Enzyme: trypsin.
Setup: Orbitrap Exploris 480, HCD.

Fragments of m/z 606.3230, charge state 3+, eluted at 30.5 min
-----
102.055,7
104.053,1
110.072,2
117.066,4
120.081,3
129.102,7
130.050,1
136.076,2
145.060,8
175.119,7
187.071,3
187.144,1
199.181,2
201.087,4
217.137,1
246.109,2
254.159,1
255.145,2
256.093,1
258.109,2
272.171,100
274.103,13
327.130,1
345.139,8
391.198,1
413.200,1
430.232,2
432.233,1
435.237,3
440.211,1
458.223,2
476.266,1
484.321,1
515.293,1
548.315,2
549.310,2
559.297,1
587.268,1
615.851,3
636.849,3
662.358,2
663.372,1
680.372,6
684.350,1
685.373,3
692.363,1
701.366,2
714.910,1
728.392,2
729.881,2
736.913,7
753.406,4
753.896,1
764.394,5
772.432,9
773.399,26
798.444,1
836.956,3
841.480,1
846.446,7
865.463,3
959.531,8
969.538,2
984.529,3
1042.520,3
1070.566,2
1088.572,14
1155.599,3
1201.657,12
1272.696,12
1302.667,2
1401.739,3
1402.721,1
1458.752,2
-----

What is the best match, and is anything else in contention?
- SGEALELGRELFKDPR: almost certain, 99%

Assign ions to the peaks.
175.119 is y(1)+ | 272.171 is y(2)+ | 515.293 is y(4)+ | 662.358 is y(5)+ | 615.851 is y(10)++ | 680.372 is y(11)++ | 736.913 is y(12)++ | 772.432 is y(13)++ | 836.956 is y(14)++ | 865.463 is y(15)++ | 145.060 is b(2)+ | 274.103 is b(3)+ | 345.139 is b(4)+ | 458.223 is b(5)+ | 587.268 is b(6)+ | 1042.520 is b(10)+ | 1155.599 is b(11)+ | 1302.667 is b(12)+ | 773.399 is b(14)++ | 254.159 is y(2)-H2O+ | 255.145 is y(2)-NH3+ | 256.093 is b(3)-H2O+ | 327.130 is b(4)-H2O+ | 440.211 is b(5)-H2O+ | 764.394 is b(14)-H2O++ | 117.066 is a(2)+ | 246.109 is a(3)+ | 430.232 is a(5)+ | 187.071 is internal GE | 201.087 is internal EA | 258.109 is internal GEA | 391.198 is internal FKD | 102.055 is imm E | 120.081 is imm F

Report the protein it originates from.
Tetratricopeptide repeat protein (Amuc_1857, B2UN60), residues 207 to 222.

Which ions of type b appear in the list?
b2, b3, b4, b5, b6, b10, b11, b12 and b14.